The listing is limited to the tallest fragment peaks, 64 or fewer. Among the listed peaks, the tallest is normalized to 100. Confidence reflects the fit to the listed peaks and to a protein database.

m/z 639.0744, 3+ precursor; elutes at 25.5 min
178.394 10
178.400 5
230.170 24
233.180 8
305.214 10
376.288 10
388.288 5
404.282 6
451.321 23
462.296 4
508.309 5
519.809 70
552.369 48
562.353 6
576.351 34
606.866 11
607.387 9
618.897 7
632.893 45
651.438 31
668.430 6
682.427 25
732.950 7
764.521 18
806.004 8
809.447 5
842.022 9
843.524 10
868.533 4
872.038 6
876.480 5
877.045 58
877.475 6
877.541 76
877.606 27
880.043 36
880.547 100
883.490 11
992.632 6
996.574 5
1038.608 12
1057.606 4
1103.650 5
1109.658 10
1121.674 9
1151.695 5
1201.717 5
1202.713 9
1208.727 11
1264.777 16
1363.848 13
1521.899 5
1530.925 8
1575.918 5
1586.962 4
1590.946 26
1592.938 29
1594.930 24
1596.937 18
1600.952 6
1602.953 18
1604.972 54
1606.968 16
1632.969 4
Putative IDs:
1. (tmtpro)-GK(tmtpro)EDLLVTK(tmtpro) (99%)
Modifications: a TMTpro tag on the N-terminus, a TMTpro tag on K2 and a TMTpro tag on K9; Theoretical neutral mass: 1914.1971 Da; Precursor error: +2.2 ppm; Intensity explained: 36%; Bond coverage: 7 of 8; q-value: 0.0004; Protein: rRNA 2'-O-methyltransferase fibrillarin (NOP1, P15646); Taxon: Saccharomyces cerevisiae; Neutral mass: 1914.201 Da; Stretches of unproven order: G1-K2
Peak annotations:
305.21,whole tag
451.32,y1
462.30,b3++
519.81,b4++
552.37,y2
576.35,b5++
632.89,b6++
651.44,y3
682.43,b7++
732.95,b8++
764.52,y4
877.61,y5
992.63,y6
1038.61,b4
1121.67,y7
1151.70,b5
1264.78,b6
1363.85,b7

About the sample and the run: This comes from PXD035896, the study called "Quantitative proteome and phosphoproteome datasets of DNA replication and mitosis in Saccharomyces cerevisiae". Species: Saccharomyces cerevisiae. Experimental condition: strain: W303; material: cells; genotype: wild type; medium: YEPD (yeast extract, peptone, glucose); method: TMT isobaric labelling. Digestion protease: trypsin. Acquired with HCD fragmentation.